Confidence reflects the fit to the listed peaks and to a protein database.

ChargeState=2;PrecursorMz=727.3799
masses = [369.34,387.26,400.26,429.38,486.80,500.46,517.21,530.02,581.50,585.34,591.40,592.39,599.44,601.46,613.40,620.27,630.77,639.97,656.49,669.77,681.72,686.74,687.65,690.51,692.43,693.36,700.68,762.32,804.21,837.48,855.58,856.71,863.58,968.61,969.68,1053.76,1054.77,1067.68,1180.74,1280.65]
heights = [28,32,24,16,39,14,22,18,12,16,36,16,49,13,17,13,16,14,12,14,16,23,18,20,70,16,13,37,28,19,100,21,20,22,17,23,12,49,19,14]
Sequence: (ac)-GSTVVLYTWMVR
Posterior probability: 0.99
Modifications: acetylation on the N-terminus
Molecular formula: C67H104N16O18S
Cleavages seen: 6 of 11
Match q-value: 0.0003
Order taken from the database: G1-V4, W9-M10, V11-R12
Fragment ions:
  369.34 b4-18
  387.26 b4
  581.50 b6-18
  591.40 y4
  592.39 y4 13C
  599.44 b6
  692.43 y5
  693.36 y5 13C
  837.48 y6-18
  855.58 y6
  856.71 y6 13C
  863.58 b8
  968.61 y7
  969.68 y7 13C
  1067.68 y8
  1180.74 b10

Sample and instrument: The study covers Triticum aestivum and [Pennisetum] glaucum subsp. monodii. Experimental condition: extract: total protein, SDS-PAGE pre-fractionated, in-gel tryptic digest. The sample was digested using trypsin. Setup: LTQ Orbitrap Elite, CID. Expect fragment mass errors of up to 0.5 m/z.